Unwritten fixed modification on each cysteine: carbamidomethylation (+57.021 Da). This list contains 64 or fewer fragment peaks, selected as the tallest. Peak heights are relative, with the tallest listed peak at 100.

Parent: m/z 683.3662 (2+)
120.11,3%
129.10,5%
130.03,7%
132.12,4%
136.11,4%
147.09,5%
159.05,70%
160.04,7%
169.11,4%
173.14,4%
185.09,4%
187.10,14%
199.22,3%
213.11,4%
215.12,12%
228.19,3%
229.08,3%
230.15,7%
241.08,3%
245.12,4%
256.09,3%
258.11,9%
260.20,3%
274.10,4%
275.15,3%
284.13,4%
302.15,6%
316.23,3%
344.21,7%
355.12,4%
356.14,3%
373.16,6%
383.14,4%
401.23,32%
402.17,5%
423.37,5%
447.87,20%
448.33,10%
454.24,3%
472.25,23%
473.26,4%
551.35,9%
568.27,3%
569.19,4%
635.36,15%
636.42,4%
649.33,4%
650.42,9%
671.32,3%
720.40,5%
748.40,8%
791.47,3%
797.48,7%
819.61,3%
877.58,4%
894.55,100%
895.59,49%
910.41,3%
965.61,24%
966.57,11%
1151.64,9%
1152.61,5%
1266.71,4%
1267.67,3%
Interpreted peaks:
147.09	y(1) +K
260.20	y(2) +I
423.37	y(3) +Y
551.35	y(4) +Q
650.42	y(5) +V
894.55	y(7) +PF
447.87	y(7)(2+)
965.61	y(8) +A
1151.64	y(9) +W
1266.71	y(10) +D
215.12	b(2) +VD
401.23	b(3) +W
472.25	b(4) +A
569.19	b(5) +P
129.10	y(1)-18
130.03	y(1)-17
877.58	y(7)-17
383.14	b(3)-18
454.24	b(4)-18
187.10	a(2)
373.16	a(3)
120.11	imm(F)
136.11	imm(Y)
159.05	imm(W)
402.17	b(3) isotope
473.26	b(4) isotope
895.59	y(7) isotope
966.57	y(8) isotope
1152.61	y(9) isotope
1267.67	y(10) isotope
Best hit: VDWAPFVQYIK
Probability: 99%
Alternatives: none
Modified residues: none
Elemental formula: C68H96N14O16
Calculated mass: 1364.7129 Da
Matched intensity: 73%
Backbone bonds with an ion: 10 of 10
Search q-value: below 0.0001
Protein: PH domain-containing protein (Nmar_0006, A9A4Z7)
Protein positions: 146-156
Organism: Nitrosopumilus maritimus
Neutral mass: 1364.718 Da
Order taken from the database: none

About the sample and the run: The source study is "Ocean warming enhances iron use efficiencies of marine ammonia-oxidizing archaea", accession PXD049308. Sampled organism(s): Nitrosopumilus maritimus SCM1. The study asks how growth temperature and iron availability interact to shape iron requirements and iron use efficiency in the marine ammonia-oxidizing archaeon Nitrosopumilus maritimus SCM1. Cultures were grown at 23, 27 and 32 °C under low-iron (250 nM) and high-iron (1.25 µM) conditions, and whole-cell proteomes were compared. Recorded for this sample: strain: SCM1; material: whole cells; medium: trace metal clean medium with 1 mM ammonia. Enzyme: trypsin. The experiment used Orbitrap Fusion as its mass spectrometer. The fragment scans are low resolution (about ±0.5 m/z).